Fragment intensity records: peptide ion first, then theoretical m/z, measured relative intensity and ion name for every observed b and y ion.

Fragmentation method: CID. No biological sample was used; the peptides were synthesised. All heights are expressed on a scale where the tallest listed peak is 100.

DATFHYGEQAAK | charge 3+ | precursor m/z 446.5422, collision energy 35
145.097	1	y3(2+)
147.113	1	y1
187.071	8	b2
209.126	1	y4(2+)
218.150	1	y2
273.648	1	y5(2+)
286.627	1	b5(2+)
288.119	2	b3
289.187	1	y3
302.158	1	y6(2+)
368.158	1	b6(2+)
383.690	6	y7(2+)
417.246	2	y4
435.187	73	b4
452.220	3	y8(2+)
461.190	1	b8(2+)
525.220	1	b9(2+)
525.754	14	y9(2+)
546.288	1	y5
560.738	1	b10(2+)
572.246	1	b5
576.278	100	y10(2+)
596.257	1	b11(2+)
603.310	6	y6
611.796	1	y11(2+)
735.310	1	b6
766.373	1	y7
792.331	1	b7
903.432	1	y8
921.374	1	b8
1050.500	1	y9
1120.469	1	b10

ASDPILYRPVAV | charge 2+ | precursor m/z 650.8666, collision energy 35
189.123	3	y2
274.103	6	b3
288.192	1	y3
371.156	4	b4
385.245	38	y4
409.250	1	y7(2+)
484.240	25	b5
507.274	1	b9(2+)
514.319	83	y9(2+)
541.346	70	y5
556.809	12	b10(2+)
571.832	29	y10(2+)
592.327	100	b11(2+)
597.324	66	b6
615.348	5	y11(2+)
704.409	96	y6
760.388	54	b7
817.493	53	y7
916.489	63	b8
930.577	6	y8
1013.541	1	b9
1027.630	28	y9
1112.610	17	b10
1142.657	4	y10
1183.647	2	b11

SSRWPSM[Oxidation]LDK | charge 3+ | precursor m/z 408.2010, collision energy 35
147.113	33	y1
166.090	2	b3(2+)
175.071	21	b2
188.116	1	y3(2+)
259.130	18	b4(2+)
261.633	11	y4(2+)
262.140	11	y2
307.656	28	b5(2+)
331.172	15	b3
351.172	89	b6(2+)
353.676	51	y6(2+)
375.224	44	y3
424.690	9	b7(2+)
446.715	10	y7(2+)
481.232	15	b8(2+)
517.252	34	b4
522.259	40	y4
524.766	100	y8(2+)
538.745	16	b9(2+)
568.282	51	y9(2+)
609.291	23	y5
614.305	3	b5
701.337	22	b6
706.344	14	y6
848.372	1	b7

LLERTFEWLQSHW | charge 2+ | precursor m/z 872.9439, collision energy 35
342.156	26	y2
356.218	1	b3
428.709	2	y6(2+)
429.188	24	y3
445.243	1	b7(2+)
493.230	1	y7(2+)
512.319	8	b4
538.282	4	b8(2+)
557.247	12	y4
594.824	6	b9(2+)
613.367	5	b5
617.288	1	y9(2+)
658.854	6	b10(2+)
670.331	28	y5
695.339	21	y10(2+)
702.370	4	b11(2+)
759.860	5	y11(2+)
760.435	23	b6
770.899	90	b12(2+)
816.402	4	y12(2+)
856.410	48	y6
889.478	74	b7
985.453	9	y7
1075.557	58	b8
1132.521	6	y8
1188.641	75	b9
1233.569	8	y9
1316.700	100	b10
1389.670	1	y10
1403.732	74	b11
1518.712	1	y11
1540.791	4	b12

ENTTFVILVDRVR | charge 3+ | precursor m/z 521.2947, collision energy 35
175.119	1	y1
215.648	2	y3(2+)
244.093	1	b2
273.161	2	y4(2+)
274.187	1	y2
322.696	5	y5(2+)
345.140	1	b3
379.238	20	y6(2+)
430.288	2	y3
435.780	44	y7(2+)
446.188	1	b4
545.315	1	y4
558.848	100	y9(2+)
593.257	1	b5
609.372	39	y10(2+)
644.384	1	y5
659.896	28	y11(2+)
692.325	1	b6
694.383	1	b12(2+)
716.917	2	y12(2+)
757.468	1	y6
870.552	1	y7
969.620	1	y8
1017.562	1	b9
1116.689	1	y9
1132.589	1	b10

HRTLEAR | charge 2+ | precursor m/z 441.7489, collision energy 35
175.119	10	y1
246.156	93	y2
254.653	1	b4(2+)
294.167	8	b2
295.169	2	y5(2+)
319.174	1	b5(2+)
354.693	2	b6(2+)
373.219	5	y6(2+)
375.199	1	y3
395.215	2	b3
488.283	1	y4
508.299	6	b4
589.330	14	y5
637.342	100	b5
708.379	9	b6
745.432	1	y6